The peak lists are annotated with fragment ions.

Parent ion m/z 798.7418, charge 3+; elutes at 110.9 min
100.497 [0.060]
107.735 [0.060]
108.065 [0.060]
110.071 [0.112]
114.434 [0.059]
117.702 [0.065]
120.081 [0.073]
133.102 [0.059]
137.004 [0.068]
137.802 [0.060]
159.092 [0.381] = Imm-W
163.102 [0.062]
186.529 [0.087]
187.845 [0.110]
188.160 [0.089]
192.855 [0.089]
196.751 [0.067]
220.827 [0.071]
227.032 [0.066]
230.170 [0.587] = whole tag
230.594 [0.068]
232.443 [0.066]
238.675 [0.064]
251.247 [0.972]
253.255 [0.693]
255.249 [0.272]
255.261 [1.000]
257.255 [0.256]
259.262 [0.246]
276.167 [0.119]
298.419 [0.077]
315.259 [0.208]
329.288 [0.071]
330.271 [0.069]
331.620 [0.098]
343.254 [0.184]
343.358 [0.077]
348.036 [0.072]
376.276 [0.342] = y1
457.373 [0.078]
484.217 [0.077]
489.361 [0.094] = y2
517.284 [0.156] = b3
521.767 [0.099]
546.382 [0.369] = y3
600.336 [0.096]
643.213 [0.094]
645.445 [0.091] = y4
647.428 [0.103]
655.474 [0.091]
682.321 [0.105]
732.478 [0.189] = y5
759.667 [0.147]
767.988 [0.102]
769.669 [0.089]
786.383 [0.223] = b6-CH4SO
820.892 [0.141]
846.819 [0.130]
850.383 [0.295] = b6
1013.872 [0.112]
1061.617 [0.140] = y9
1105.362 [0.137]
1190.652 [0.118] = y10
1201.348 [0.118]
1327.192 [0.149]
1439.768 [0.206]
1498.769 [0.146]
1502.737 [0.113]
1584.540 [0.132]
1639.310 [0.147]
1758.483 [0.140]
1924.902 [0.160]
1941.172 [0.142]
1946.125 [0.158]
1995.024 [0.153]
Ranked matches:
1) [+229.1629]-ESAM[+15.9949]GEPAWEGSGQSVGLK[+229.1629] (confidence 0.99)
Mods: a TMT 6/10/11-plex tag on the N-terminus, oxidation on M4 and a TMT 6/10/11-plex tag on K19
Formula: C97[13C]8H166N24[15N]2O35S
Calculated monoisotopic mass: 2393.1939 Da
Error: +4.0 ppm
Share of listed intensity explained: 24%
From protein: Actin-modulator (MGAL_10B082711, A0A8B6HGI4)
Taxon: Mytilus galloprovincialis
Order taken from the database: E1-A3, M4-E6, P7-W9, G11-Q14

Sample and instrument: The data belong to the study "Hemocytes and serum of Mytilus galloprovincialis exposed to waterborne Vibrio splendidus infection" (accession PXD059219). The origin of the sample is Mytilus galloprovincialis. Experimental condition: run type: fraction series; material: hemocytes; tmt mix: 5 control and 5 Vibrio splendidus infected pools; fraction: high pH fraction 4. The proteins underwent trypsin digestion. MS/MS acquired on LTQ Orbitrap Elite.